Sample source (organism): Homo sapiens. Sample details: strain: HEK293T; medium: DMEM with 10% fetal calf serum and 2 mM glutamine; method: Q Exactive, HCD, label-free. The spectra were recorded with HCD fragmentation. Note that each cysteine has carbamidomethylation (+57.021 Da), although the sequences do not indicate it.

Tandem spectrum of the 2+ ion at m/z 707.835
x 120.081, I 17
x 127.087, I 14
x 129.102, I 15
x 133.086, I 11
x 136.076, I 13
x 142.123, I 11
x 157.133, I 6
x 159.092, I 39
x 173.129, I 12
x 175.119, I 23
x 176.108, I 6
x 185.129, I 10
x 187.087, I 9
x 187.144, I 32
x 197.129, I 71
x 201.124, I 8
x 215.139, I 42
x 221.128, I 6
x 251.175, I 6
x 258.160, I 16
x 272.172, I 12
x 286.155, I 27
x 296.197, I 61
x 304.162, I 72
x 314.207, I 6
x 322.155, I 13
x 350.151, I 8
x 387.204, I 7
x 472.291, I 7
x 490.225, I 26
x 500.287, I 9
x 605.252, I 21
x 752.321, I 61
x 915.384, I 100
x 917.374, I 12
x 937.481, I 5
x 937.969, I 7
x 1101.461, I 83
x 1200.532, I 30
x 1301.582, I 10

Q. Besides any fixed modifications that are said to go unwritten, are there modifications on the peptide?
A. No, nothing to report.

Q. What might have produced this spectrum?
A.
  ITVWYFDADER (0.99)

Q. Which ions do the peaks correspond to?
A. imm. F at 120.08, imm. Y at 136.08, imm. W at 159.09, int. TV-CO at 173.13, y(1) at 175.12, a(2) at 187.14, b(2)-H2O at 197.13, int. TV at 201.12, b(2) at 215.14, int. VW-CO at 258.16, int. VW at 286.16, b(3)-H2O at 296.20, y(2) at 304.16, b(3) at 314.21, int. WY-CO at 322.16, int. WY at 350.15, int. TVW at 387.20, a(4) at 472.29, y(4) at 490.23, b(4) at 500.29, y(5) at 605.25, y(6) at 752.32, y(7) at 915.38, y(8) at 1101.46, y(9) at 1200.53, y(10) at 1301.58

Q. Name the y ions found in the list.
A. y1, y2, y4, y5, y6, y7, y8, y9 and y10.